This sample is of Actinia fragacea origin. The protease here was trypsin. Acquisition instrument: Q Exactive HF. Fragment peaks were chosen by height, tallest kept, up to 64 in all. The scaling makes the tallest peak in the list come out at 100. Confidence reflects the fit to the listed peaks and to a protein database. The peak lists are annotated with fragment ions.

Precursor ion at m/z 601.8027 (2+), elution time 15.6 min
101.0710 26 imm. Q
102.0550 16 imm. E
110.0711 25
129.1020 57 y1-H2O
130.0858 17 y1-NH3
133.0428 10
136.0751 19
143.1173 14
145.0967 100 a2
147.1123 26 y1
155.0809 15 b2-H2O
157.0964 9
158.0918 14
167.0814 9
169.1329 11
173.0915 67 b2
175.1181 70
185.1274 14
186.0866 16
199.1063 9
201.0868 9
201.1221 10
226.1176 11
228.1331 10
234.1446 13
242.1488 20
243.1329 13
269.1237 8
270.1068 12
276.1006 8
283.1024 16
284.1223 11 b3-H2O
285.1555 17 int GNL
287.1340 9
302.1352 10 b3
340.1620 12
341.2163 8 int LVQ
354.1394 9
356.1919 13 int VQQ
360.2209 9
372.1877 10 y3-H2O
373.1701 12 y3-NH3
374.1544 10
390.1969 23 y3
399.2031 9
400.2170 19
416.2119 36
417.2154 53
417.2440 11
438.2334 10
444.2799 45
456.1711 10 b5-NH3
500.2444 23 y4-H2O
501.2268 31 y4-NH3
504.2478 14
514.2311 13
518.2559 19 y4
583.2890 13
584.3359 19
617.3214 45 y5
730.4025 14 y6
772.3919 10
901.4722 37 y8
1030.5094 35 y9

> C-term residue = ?
The residue is lysine (K).

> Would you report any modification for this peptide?
Nope.

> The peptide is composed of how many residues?
A total of 11 residues.

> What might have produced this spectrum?
1. TAEGNLVQQDK	firm